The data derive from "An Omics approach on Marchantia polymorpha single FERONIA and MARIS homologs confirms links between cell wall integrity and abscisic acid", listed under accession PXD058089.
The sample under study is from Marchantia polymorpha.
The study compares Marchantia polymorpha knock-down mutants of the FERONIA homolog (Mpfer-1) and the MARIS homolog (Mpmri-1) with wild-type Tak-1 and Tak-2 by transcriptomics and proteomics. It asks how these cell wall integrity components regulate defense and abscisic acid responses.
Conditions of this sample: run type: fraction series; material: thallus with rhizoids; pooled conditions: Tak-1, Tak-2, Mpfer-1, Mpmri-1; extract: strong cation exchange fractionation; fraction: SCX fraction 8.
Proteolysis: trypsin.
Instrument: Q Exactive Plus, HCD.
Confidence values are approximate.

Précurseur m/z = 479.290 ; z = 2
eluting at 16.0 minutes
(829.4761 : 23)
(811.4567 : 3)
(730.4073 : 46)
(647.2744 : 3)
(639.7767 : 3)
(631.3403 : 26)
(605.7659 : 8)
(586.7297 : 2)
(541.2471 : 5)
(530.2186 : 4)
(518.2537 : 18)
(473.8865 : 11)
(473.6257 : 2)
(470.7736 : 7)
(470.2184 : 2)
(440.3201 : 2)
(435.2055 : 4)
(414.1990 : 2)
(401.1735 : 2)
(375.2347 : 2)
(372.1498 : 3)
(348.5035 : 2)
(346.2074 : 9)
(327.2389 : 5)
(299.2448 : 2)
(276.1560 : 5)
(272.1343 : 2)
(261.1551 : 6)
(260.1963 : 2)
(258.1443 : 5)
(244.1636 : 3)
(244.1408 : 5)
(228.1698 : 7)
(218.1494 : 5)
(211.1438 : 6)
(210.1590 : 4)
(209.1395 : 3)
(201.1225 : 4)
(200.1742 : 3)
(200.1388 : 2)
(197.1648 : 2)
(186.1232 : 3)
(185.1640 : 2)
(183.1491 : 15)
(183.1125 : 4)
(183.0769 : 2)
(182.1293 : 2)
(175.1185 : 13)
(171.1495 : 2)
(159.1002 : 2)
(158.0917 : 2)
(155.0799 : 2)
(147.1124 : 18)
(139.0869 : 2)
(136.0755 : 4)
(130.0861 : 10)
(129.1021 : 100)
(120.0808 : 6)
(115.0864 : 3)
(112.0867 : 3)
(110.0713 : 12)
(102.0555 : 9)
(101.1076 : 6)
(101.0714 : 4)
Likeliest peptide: KVVIGDGAAK 99%
Elemental formula: C42H76N12O13 | Calculated mass: 956.5655 Da | Share of listed intensity explained: 62% | Backbone bonds with an ion: 7 of 9 | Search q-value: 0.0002
Ion assignments:
101.1076  a1
129.1021  y1-H2O
130.0861  y1-NH3
147.1124  y1
200.1388  y2-H2O
200.1742  a2
201.1225  y2-NH3
210.1590  b2-H2O
211.1438  b2-NH3
218.1494  y2
228.1698  b2
299.2448  a3
327.2389  b3
346.2074  y4
440.3201  b4
470.7736  precursor-NH3++
518.2537  y6
631.3403  y7
730.4073  y8
829.4761  y9